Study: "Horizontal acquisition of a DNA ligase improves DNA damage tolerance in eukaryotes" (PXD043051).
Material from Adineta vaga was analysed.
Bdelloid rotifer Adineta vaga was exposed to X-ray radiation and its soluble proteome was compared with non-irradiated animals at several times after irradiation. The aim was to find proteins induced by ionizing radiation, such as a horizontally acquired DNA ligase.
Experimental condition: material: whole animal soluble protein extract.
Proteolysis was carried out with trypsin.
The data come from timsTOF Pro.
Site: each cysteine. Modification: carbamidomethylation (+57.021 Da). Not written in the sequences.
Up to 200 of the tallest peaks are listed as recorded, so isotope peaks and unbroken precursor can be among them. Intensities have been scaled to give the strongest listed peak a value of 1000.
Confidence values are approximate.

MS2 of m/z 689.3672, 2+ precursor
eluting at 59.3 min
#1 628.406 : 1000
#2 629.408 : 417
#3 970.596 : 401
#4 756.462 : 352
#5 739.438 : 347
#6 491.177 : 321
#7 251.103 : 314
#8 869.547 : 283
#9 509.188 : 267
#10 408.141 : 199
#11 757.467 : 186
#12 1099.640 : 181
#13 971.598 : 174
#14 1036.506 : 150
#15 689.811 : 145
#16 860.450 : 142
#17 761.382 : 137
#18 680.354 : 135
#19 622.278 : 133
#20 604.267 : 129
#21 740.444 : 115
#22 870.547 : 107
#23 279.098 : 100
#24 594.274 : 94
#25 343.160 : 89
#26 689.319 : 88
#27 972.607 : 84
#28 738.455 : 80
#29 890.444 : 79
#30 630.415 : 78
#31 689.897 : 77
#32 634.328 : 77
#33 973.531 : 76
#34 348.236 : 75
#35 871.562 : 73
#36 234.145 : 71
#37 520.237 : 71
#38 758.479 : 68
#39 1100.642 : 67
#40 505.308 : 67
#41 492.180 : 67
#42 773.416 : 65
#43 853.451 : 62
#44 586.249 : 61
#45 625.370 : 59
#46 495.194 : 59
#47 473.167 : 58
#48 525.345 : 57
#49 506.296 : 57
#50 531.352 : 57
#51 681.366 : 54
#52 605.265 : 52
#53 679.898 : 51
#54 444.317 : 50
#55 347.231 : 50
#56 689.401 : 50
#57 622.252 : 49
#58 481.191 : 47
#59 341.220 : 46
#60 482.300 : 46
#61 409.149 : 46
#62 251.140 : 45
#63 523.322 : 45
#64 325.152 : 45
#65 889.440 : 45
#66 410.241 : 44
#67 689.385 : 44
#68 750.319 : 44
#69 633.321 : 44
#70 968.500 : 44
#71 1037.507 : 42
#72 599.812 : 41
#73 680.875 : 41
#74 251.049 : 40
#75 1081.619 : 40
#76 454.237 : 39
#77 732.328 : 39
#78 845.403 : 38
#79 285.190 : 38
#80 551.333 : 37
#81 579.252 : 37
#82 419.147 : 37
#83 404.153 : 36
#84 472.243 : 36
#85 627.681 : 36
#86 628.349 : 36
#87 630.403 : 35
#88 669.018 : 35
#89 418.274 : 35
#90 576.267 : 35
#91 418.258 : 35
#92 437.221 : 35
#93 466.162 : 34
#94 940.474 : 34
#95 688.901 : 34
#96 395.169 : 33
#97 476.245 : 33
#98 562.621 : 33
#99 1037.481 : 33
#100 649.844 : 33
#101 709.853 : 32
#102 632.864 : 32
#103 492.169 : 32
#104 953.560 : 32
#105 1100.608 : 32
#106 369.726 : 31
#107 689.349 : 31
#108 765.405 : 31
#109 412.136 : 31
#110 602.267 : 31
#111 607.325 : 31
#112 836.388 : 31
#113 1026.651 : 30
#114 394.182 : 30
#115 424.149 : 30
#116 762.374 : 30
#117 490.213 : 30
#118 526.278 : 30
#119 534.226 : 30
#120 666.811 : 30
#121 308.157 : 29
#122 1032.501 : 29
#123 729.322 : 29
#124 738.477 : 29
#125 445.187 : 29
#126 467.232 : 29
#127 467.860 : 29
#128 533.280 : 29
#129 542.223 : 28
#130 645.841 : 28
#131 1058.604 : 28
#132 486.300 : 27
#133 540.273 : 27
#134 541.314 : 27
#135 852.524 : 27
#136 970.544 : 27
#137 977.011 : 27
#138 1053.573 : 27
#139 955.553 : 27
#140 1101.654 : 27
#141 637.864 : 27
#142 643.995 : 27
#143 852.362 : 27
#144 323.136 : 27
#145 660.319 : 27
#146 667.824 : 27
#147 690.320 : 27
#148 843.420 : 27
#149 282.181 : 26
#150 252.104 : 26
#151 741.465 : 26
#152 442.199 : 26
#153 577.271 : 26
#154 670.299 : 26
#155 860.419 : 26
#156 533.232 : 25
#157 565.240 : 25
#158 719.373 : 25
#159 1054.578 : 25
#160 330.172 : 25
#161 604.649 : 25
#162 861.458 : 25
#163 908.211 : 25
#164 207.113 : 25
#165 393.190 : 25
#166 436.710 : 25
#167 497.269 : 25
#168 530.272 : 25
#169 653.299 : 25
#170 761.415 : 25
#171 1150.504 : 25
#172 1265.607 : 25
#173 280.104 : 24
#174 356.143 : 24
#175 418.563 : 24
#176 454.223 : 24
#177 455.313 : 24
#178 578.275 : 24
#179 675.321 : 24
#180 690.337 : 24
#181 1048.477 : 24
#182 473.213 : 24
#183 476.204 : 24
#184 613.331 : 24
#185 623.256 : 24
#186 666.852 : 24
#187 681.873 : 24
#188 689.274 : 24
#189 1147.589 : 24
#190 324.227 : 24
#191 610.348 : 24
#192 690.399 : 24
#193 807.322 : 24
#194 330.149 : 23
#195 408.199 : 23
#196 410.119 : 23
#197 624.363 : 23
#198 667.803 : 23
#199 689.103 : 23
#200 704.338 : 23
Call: DYETLQPLAISK
Conf.: 0.99
Could also be: -
Modified residues: none
Molecular formula: C62H100N14O21
Precursor mass error: +0.8 ppm
Explained intensity: 51%
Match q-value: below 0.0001
Neutral mass: 1376.720 Da
Order not fixed by the main ion series: D1-Y2, L8-A9, S11-K12
Labelled peaks: y2 at 234.145, a2 at 251.103, a2 iso1 at 252.104, b2 at 279.098, b2 iso1 at 280.104, internal-PLA at 282.181, y3 at 347.231, y7-H2O^2 at 369.726, b3 at 408.141, b3 iso1 at 409.149, internal-QPLA at 410.241, internal-ETLQ at 472.243, a4 at 481.191, internal-PLAIS at 482.300, b4-H2O at 491.177, b4-H2O iso1 at 492.180, b4 at 509.188, y5 at 531.352, y10-H2O^2 at 541.314, b5-H2O at 604.267, b5-H2O iso1 at 605.265, b5 at 622.278, y6 at 628.406, y6 iso1 at 629.408, y6 iso2 at 630.415, p-H2O^2 at 680.354, b6-H2O at 732.328, y7-H2O at 738.455, y7-NH3 at 739.438, y7-NH3 iso1 at 740.444, y7 at 756.462, y7 iso1 at 757.467, y8-NH3 at 852.524, y8 at 869.547, y8 iso1 at 870.547, y9-NH3 at 953.560, y9 at 970.596, y9 iso1 at 971.598, y9 iso2 at 972.607, y10-H2O at 1081.619, y10 at 1099.640, y10 iso1 at 1100.642, y10 iso2 at 1101.654
Probable co-eluting peptide: NDLFQQLESER (2+), giving b3 at 343.160, y4 at 520.237, y5 at 633.321, y6 at 761.382, y7 at 889.440, y8 at 1036.506